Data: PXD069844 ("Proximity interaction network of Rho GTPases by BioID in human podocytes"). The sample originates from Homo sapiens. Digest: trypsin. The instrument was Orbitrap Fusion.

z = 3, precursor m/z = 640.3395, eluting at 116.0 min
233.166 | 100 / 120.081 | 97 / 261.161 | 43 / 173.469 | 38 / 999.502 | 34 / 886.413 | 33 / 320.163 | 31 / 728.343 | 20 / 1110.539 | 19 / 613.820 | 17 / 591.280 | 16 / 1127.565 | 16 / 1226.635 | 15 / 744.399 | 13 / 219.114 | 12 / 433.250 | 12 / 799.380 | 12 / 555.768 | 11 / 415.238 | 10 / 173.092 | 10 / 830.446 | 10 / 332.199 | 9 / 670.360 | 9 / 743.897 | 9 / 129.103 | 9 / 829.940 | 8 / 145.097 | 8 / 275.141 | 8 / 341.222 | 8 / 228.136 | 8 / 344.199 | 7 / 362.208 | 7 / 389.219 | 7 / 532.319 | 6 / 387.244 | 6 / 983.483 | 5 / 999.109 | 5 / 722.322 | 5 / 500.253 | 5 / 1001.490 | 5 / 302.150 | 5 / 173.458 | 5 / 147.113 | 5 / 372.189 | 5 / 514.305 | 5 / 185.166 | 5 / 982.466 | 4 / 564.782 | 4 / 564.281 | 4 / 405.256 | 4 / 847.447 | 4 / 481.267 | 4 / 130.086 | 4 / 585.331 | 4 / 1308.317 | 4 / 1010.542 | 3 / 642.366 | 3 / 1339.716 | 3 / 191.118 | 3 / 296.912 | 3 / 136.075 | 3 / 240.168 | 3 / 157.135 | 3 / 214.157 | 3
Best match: FLTAFLVQISAHSDQNK, very high
Modified residues: none
Chemical formula: C87H135N23O26
Explained intensity: 81%
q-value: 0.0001
Protein match: Rho GTPase-activating protein 1 (ARHGAP1, Q07960)
Position in protein: 370-386
Observed mass: 1917.997 Da
Annotation:
* 120.08 = immonium F
* 129.10 = y1-18
* 130.09 = y1-17
* 147.11 = y1
* 191.12 = internal-AF-28
* 219.11 = internal-AF
* 228.14 = internal-VQ
* 233.17 = a2
* 261.16 = b2
* 320.16 = internal-TAF
* 332.20 = internal-AFL
* 341.22 = internal-LVQ
* 344.20 = b3-18
* 362.21 = b3
* 372.19 = y3-17
* 389.22 = y3
* 405.26 = a4
* 415.24 = b4-18
* 433.25 = b4
* 500.25 = y9^2
* 555.77 = y10-17^2
* 564.28 = y10^2
* 564.78 = y10^2 iso1
* 591.28 = y5
* 613.82 = y11^2
* 670.36 = y12^2
* 728.34 = y6
* 743.90 = y13^2
* 744.40 = y13^2 iso1
* 799.38 = y7
* 829.94 = b15^2
* 830.45 = b15^2 iso1
* 886.41 = y8
* 982.47 = y9-17
* 999.50 = y9
* 1110.54 = y10-17
* 1127.57 = y10
* 1226.64 = y11
* 1339.72 = y12